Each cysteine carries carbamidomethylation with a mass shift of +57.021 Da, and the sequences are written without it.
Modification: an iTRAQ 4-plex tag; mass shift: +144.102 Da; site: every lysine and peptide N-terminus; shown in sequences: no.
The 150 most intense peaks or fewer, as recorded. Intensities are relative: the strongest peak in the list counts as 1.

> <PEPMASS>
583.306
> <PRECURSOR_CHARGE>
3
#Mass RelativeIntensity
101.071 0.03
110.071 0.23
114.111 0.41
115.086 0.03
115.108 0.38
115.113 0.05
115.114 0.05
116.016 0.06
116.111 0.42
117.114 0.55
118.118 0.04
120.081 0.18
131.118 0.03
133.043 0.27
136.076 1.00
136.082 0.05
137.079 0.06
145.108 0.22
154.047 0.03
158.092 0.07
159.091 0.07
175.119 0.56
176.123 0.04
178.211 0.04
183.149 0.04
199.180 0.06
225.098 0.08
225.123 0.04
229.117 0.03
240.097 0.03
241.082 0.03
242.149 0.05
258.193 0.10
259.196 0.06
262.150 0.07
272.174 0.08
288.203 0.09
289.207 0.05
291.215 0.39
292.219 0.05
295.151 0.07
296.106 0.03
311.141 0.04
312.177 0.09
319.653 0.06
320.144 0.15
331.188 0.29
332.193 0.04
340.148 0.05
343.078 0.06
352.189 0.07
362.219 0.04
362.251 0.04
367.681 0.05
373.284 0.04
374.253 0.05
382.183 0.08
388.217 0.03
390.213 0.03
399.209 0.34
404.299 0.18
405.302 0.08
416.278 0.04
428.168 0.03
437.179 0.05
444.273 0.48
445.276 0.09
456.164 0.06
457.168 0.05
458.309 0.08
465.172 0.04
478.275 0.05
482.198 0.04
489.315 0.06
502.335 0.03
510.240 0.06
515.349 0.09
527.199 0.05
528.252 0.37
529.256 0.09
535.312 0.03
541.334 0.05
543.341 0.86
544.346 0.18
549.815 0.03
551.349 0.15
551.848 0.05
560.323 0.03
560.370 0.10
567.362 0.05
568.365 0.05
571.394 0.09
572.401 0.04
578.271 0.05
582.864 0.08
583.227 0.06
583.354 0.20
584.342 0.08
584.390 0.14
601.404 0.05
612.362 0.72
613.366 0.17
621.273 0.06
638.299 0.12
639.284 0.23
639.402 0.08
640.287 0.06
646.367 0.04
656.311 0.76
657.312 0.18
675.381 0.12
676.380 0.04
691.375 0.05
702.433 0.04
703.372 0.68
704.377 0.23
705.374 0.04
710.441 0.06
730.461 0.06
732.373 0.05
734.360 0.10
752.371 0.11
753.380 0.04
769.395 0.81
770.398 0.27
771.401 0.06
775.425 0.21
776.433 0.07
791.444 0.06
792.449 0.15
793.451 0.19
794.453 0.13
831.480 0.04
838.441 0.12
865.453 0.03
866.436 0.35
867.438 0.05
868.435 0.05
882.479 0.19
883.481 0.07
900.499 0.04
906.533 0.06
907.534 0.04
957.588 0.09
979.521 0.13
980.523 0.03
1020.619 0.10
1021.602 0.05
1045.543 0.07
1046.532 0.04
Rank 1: WLVCYLLQESHR - 0.99
Chemical formula: C77[13C]3H122N21[15N]O20S
Explained intensity: 65%
Protein: Peroxisomal acyl-coenzyme A oxidase 3 (Acox3, Q9EPL9)
Residues: 520-531
Order not fixed by the main ion series: none
Peak annotations: 175.119 = y1 +R, 312.177 = y2 +H, 399.209 = y3 +S, 528.252 = y4 +E, 656.311 = y5 +Q, 769.395 = y6 +L, 882.479 = y7 +L, 1045.543 = y8 +Y, 331.188 = b1 +W, 444.273 = b2 +L, 543.341 = b3 +V, 703.372 = b4 +C, 866.436 = b5 +Y, 979.521 = b6 +L, 158.092 = y1-NH3, 295.151 = y2-NH3, 382.183 = y3-NH3, 510.240 = y4-H2O, 638.299 = y5-H2O, 639.284 = y5-NH3, 319.653 = y5-H2O(2+), 320.144 = y5-NH3(2+), 752.371 = y6-NH3, 865.453 = y7-NH3, 416.278 = a2, 515.349 = a3, 675.381 = a4, 838.441 = a5, 225.098 = int(SH), 242.149 = int(LQ), 482.198 = int(QESH), 101.071 = imm(Q), 110.071 = imm(H), 133.043 = imm(C(cam)), 136.076 = imm(Y), 159.091 = imm(W), 145.108 = whole tag, 114.111 = reporter, 115.108 = reporter, 115.113 = reporter, 115.114 = reporter, 116.111 = reporter, 117.114 = reporter, 118.118 = reporter M+1, 137.079 = imm(Y) M+1, 176.123 = y1 M+1, 332.193 = b1 M+1, 445.276 = b2 M+1, 529.256 = y4 M+1, 544.346 = b3 M+1, 640.287 = y5-NH3 M+1, 657.312 = y5 M+1, 676.380 = a4 M+1, 704.377 = b4 M+1, 705.374 = b4 M+2, 753.380 = y6-NH3 M+1, 770.398 = y6 M+1, 771.401 = y6 M+2, 867.438 = b5 M+1, 868.435 = b5 M+2, 883.481 = y7 M+1, 980.523 = b6 M+1

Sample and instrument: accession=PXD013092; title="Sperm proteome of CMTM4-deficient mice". Material from Mus musculus was analysed. Digestion of the proteins employed trypsin. What were the spectra measured on? Q Exactive.